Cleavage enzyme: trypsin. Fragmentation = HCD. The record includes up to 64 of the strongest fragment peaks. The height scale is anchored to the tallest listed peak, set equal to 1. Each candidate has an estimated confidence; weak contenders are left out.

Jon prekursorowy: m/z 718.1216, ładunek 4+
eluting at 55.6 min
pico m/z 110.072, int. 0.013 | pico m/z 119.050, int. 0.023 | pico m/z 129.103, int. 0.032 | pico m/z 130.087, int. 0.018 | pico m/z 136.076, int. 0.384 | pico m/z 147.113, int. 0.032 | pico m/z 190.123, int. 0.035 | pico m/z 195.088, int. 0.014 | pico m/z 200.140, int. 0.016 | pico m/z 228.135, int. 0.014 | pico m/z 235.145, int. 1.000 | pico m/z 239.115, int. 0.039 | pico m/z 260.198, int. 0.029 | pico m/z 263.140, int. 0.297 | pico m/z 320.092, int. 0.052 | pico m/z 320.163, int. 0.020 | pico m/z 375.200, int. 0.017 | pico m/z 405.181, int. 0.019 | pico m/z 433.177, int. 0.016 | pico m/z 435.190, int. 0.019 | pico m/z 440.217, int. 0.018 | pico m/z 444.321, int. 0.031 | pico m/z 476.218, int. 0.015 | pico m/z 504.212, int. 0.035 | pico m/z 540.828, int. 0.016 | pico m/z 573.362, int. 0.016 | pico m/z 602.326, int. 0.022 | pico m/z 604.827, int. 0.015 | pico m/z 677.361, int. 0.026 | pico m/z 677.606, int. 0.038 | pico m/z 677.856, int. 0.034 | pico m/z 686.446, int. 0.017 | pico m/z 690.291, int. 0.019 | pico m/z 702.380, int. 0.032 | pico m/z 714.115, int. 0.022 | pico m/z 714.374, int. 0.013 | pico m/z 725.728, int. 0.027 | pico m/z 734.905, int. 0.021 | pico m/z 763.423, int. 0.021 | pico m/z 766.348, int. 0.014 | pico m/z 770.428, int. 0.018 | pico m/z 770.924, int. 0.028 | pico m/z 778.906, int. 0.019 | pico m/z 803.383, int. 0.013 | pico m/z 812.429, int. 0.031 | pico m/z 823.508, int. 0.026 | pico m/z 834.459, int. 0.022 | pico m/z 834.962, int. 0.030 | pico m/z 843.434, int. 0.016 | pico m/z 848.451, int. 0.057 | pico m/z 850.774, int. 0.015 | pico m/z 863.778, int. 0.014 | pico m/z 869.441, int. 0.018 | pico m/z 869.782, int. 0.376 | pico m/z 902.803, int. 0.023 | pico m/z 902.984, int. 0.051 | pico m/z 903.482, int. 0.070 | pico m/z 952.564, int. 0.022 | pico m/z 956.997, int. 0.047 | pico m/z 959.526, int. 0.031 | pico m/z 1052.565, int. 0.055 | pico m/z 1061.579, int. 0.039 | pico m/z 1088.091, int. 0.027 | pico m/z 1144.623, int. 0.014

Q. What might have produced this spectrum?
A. YVGDM[Oxidation]LAWLHQATASEKEHLEALLK
How sure: high

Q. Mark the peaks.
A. a2+ 235.15, imm. Y 136.08, y23+++ 869.78, b2+ 263.14, y16++ 13C 903.48, y18++ 1052.57, GDM[Oxidation] internal 320.09, y16++ 902.98, y24++++ 13C 677.61, y24++++ 13C2 677.86, y1+ 147.11, y1-H2O+ 129.10, y17++ 959.53, y21+++ 812.43, y4+ 444.32, y15++ 13C 834.96, y2+ 260.20, y14++ 13C 770.92, y19++ 1088.09, y19+++ 725.73, y7+ 823.51, y24++++ 677.36, y24+++ 902.80, y15++ 834.46, y16+++ 602.33, y13++ 734.91, y20+++ 763.42, b3+ 320.16, b4+ 435.19, y14++ 770.43, y1-NH3+ 130.09, y6+ 686.45, GDM[Oxidation]L internal 433.18, y9++ 540.83, y5+ 573.36, y22+++ 850.77, b7+ 766.35, y20++ 1144.62, imm. H 110.07